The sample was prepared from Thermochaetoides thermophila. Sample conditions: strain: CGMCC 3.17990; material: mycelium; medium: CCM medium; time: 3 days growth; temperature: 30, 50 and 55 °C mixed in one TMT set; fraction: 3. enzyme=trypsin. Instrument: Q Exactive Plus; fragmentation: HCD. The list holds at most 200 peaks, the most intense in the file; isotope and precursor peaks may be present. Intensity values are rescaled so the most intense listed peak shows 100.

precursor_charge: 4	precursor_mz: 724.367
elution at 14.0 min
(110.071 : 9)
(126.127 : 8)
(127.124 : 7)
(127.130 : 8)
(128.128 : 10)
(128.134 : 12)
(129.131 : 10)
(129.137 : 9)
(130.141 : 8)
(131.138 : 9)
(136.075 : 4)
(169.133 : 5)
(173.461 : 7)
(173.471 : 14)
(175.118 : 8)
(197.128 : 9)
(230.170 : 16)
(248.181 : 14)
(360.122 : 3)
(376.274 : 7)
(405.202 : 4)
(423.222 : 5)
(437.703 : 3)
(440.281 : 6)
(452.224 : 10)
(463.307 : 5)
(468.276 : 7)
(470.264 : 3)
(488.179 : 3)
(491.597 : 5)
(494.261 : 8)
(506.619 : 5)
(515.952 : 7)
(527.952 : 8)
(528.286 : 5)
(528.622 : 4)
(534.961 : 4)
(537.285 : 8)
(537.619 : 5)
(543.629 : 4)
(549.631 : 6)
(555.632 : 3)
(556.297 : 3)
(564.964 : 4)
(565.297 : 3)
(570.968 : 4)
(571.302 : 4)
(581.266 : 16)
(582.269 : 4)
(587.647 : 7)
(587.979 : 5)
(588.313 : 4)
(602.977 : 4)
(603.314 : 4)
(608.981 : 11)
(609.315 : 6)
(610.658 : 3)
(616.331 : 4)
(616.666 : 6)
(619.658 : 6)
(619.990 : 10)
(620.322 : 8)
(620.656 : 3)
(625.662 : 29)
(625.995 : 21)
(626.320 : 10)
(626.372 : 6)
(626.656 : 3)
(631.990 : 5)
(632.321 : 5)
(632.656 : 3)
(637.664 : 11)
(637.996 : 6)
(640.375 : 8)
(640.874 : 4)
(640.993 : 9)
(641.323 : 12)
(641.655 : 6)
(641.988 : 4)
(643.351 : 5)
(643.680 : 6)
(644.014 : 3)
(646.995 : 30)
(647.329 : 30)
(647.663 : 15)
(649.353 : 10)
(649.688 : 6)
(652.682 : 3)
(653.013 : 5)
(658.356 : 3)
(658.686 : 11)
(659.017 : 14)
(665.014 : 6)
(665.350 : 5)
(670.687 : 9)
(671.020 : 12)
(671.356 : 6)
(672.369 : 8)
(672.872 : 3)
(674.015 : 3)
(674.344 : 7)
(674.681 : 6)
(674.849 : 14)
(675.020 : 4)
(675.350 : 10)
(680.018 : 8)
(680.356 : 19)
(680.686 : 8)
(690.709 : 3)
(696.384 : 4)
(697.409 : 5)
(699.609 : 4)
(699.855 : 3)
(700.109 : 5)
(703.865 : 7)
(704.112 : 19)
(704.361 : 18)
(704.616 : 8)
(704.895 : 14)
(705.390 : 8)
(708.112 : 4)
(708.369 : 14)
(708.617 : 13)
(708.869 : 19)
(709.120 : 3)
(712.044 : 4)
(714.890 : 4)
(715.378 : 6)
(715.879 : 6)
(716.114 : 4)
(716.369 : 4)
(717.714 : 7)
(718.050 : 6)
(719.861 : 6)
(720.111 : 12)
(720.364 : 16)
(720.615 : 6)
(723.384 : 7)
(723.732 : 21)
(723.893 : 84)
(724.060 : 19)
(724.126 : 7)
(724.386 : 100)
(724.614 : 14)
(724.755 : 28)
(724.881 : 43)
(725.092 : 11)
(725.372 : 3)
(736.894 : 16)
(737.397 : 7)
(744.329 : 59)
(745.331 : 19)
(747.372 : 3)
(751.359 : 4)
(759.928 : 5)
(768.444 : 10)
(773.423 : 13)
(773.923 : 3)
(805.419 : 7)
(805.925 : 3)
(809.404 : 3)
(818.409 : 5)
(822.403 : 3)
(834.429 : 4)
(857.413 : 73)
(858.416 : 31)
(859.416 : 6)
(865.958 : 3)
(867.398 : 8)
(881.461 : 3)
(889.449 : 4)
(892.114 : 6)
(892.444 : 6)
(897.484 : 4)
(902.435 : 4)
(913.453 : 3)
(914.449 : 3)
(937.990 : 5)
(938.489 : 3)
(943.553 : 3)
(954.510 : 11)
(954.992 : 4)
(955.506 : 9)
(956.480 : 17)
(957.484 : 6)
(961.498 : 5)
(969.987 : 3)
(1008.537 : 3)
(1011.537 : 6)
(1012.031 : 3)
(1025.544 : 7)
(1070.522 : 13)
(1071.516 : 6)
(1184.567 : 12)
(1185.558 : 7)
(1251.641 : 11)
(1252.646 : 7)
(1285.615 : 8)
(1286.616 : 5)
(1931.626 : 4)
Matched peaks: 175.118: y1 +R, 452.224: y3 +NY, 581.266: y4 +E, 744.329: y5 +Y, 857.413: y6 +L, 956.480: y7 +V, 1070.522: y8 +N, 1184.567: y9 +N, 1285.615: y10 +T, 954.992: y13(2+) +K[+229.1629]EH, 1011.537: y14(2+) +L, 468.276: b2 +[+229.1629]-TH, 672.369: b7(2+), 736.894: b8(2+) +E, 491.597: b8(3+), 805.419: b9(2+) +H, 537.285: b9(3+), 570.968: b10(3+) +T, 608.981: b11(3+) +N, 969.987: b12(2+) +N, 646.995: b12(3+), 680.018: b13(3+) +V, 717.714: b14(3+) +L, 680.356: b4-CH4SO, 440.281: a2, 708.369: prec-CH4SO(4+), 719.861: prec-H2O(4+), 720.111: prec-NH3(4+), 110.071: imm(H), 136.075: imm(Y), 230.170: tag ion, 126.127: reporter, 127.124: reporter, 127.130: reporter, 128.128: reporter, 128.134: reporter, 129.131: reporter, 129.137: reporter, 130.141: reporter, 131.138: reporter, 537.619: b9(3+) 13C, 571.302: b10(3+) 13C, 582.269: y4 13C, 609.315: b11(3+) 13C, 647.329: b12(3+) 13C, 647.663: b12(3+) 13C2, 672.872: b7(2+) 13C, 708.617: prec-CH4SO(4+) 13C, 708.869: prec-CH4SO(4+) 13C2, 709.120: prec-CH4SO(4+) 13C3, 718.050: b14(3+) 13C, 720.364: prec-NH3(4+) 13C, 720.615: prec-NH3(4+) 13C2, 737.397: b8(2+) 13C, 745.331: y5 13C, 805.925: b9(2+) 13C, 858.416: y6 13C, 859.416: y6 13C2, 957.484: y7 13C, 1012.031: y14(2+) 13C, 1071.516: y8 13C, 1286.616: y10 13C
Potential peptides:
#1 [+229.1629]-THM[+15.9949]EELK[+229.1629]EHTNNVLYENYR (confident, 99%)
Chemical formula: C120[13C]8H198N32[15N]2O40S
Explained intensity: 39%
Source protein: Septin-like protein (CTHT_0032480, G0S572)
Residues: 454-472
Order not shown by the fragments: T1-H2, M3-E5, N17-Y18